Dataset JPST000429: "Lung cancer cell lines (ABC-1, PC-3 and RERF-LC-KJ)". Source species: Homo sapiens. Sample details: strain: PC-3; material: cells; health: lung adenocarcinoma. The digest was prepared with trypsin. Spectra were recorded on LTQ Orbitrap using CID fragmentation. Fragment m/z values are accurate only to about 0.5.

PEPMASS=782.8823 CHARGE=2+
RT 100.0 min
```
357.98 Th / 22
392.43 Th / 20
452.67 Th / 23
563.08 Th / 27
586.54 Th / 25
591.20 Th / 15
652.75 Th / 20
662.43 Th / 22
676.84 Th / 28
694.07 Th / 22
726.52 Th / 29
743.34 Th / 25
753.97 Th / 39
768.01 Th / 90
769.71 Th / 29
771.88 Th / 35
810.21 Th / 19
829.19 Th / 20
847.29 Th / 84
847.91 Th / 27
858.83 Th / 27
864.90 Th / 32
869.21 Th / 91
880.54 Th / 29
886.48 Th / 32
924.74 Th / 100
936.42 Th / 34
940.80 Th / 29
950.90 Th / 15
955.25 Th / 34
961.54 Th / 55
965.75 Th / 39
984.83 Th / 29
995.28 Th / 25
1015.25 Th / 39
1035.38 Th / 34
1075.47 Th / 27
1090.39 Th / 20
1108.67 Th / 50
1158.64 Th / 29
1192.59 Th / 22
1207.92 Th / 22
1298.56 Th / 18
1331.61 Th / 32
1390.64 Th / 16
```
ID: LEDVLDSMWGMLR
ID confidence: 98%
Monoisotopic mass: 1563.7425 Da
Mass error: +4.8 ppm
Share of listed intensity explained: 11%
Cleavages seen: 6 of 12
Protein: Nesprin-2 (SYNE2, Q8WXH0)
Observed mass: 1563.750 Da
Residues whose order the peaks leave open: E2-D3, L5-D6, S7-M8, W9-L12
Annotation: {"662.43": "y5+", "726.52": "y12++", "880.54": "y7+", "1108.67": "y9+", "1207.92": "y10+", "1390.64": "b12+"}